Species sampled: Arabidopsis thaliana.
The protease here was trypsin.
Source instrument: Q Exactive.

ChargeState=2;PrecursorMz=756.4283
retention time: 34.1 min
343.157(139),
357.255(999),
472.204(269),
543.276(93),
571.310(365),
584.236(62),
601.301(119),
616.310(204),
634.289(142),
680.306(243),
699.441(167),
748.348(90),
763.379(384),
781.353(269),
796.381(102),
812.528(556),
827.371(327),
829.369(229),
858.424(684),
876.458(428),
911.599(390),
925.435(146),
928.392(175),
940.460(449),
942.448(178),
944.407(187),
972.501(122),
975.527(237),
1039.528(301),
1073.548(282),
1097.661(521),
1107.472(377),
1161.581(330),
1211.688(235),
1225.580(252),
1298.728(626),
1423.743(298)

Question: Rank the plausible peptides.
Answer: VNSNGEVLQTIPLK, 99%

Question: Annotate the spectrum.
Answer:
357.255: y3
584.236: b6-NH3
699.441: y6
796.381: b8-NH3
812.528: y7
911.599: y8
1097.661: y10
1211.688: y11
1298.728: y12